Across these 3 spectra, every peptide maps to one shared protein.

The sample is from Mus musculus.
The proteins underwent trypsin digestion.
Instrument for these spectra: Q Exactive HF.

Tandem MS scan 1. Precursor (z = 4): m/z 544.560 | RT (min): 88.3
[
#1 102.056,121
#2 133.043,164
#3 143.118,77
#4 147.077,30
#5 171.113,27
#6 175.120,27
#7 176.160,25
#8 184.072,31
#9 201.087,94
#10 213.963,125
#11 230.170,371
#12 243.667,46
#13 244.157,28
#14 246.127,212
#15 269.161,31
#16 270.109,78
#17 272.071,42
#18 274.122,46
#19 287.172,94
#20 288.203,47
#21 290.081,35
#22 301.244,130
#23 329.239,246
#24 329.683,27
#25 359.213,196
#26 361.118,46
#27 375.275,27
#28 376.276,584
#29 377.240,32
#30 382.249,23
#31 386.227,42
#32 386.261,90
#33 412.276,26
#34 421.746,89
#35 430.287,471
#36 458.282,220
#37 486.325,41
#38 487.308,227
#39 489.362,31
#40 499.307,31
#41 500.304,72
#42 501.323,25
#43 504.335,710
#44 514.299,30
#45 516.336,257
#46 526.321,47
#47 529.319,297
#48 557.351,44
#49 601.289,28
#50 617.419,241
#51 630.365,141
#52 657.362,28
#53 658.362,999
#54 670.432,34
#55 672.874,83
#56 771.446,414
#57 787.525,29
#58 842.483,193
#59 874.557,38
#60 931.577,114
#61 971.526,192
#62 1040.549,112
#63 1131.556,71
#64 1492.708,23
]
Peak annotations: y1 at 376.276, y2 at 504.335, y3 at 617.419, y5 at 787.525, y6 at 874.557, y7 at 931.577, b1 at 359.213, b2 at 458.282, b3 at 529.319, b4 at 658.362, b5 at 771.446, b6 at 842.483, b7 at 971.526, b8 at 1131.556, y2-H2O at 486.325, y2-NH3 at 487.308, y2-NH3^2 at 244.157, a2 at 430.287, a3 at 501.323, a4 at 630.365, internal VA-CO at 143.118, internal VA at 171.113, internal AE at 201.087, internal C(+57.02)I-CO at 246.127, internal EC(+57.02)-H2O at 272.071, internal C(+57.02)I at 274.122, internal EC(+57.02) at 290.081, internal AEC(+57.02) at 361.118, imm E at 102.056, imm C(cam) at 133.043, cleaved tag at 230.170
Interpretation: (+229.16)-EVAELAEC(+57.02)IGSGLIQK(+229.16)
Chance of being right: 0.99

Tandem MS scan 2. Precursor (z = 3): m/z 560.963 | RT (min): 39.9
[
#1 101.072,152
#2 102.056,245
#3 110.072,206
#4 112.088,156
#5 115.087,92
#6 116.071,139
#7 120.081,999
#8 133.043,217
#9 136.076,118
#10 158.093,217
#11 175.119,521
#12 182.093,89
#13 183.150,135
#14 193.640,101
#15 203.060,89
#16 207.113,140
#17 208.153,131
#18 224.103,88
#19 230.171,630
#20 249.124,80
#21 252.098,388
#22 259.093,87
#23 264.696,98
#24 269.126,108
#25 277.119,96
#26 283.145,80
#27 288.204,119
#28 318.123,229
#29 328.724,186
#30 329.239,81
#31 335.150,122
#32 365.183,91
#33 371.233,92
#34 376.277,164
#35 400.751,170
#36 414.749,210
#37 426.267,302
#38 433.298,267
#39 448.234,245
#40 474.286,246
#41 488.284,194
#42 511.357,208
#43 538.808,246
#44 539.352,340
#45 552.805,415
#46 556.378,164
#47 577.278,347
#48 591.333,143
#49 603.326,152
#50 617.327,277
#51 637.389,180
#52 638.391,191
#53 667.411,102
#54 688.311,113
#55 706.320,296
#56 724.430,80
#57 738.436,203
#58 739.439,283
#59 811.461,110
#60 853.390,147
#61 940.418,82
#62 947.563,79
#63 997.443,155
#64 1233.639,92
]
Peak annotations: y1 at 175.119, y2 at 335.150, y3 at 448.234, y4 at 577.278, y5 at 706.320, y6 at 853.390, y7 at 940.418, y8 at 997.443, b1^2 at 193.640, b3 at 556.378, b5^2 at 371.233, b6^2 at 414.749, b7^2 at 488.284, b8^2 at 552.805, b9 at 1233.639, b9^2 at 617.327, y1-NH3 at 158.093, y2-NH3 at 318.123, y5-H2O at 688.311, b2-NH3 at 426.267, b3-NH3 at 539.352, b4-NH3 at 667.411, b5-NH3 at 724.430, b6-NH3 at 811.461, internal FE-CO at 249.124, internal EE at 259.093, internal FE at 277.119, imm Q at 101.072, imm E at 102.056, imm R-NH3 at 112.088, imm F at 120.081, imm C(cam) at 133.043, cleaved tag at 230.171
Interpretation: (+229.16)-RGLQGSFEELC(+57.02)R
Chance of being right: 0.99

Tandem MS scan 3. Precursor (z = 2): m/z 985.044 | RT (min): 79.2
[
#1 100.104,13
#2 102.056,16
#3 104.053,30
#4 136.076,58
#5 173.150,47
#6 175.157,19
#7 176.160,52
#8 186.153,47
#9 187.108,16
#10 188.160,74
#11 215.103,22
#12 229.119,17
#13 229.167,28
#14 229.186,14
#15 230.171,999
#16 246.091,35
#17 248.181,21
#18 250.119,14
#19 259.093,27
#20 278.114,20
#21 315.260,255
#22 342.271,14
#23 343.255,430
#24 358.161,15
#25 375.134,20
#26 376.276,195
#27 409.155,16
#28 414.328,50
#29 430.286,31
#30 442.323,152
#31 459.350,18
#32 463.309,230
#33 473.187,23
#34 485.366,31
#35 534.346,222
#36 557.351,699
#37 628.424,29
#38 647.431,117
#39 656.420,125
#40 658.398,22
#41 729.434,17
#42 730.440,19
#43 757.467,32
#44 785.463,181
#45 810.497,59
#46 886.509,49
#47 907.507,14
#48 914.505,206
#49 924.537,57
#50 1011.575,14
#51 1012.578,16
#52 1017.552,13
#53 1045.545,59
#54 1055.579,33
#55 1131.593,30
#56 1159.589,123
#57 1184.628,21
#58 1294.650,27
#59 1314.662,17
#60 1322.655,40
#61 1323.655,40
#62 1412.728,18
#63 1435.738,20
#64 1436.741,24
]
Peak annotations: y1 at 376.276, y2 at 463.309, y3 at 534.346, y4 at 647.431, y5 at 810.497, y6 at 924.537, y7 at 1055.579, y8 at 1184.628, y10 at 1412.728, b1 at 343.255, b2 at 442.323, b3 at 557.351, b4 at 656.420, b5 at 785.463, b6 at 914.505, b7 at 1045.545, b8 at 1159.589, b9 at 1322.655, b10 at 1435.738, y6-NH3 at 907.507, a1 at 315.260, a2 at 414.328, a4 at 628.424, a5 at 757.467, a6 at 886.509, a7 at 1017.552, a8 at 1131.593, a9 at 1294.650, internal VD-CO at 187.108, internal VD at 215.103, internal VE at 229.119, internal MN at 246.091, internal NY-CO at 250.119, internal EE at 259.093, internal NY at 278.114, internal VEE at 358.161, internal EMN at 375.134, internal MNY at 409.155, internal DVEE at 473.187, imm E at 102.056, imm M at 104.053, imm Y at 136.076, cleaved tag at 230.171, b9+i at 1323.655, b10+i at 1436.741
Interpretation: (+229.16)-LVDVEEMNYLASK(+229.16)
Chance of being right: 0.99

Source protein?
Long-chain-fatty-acid--CoA ligase 1 (Acsl1, P41216).

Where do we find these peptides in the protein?
EVAELAECIGSGLIQK (126-141), LVDVEEMNYLASK (492-504), RGLQGSFEELCR (616-627).

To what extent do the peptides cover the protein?
The peptides include 41 of the 699 residues of the protein (6%).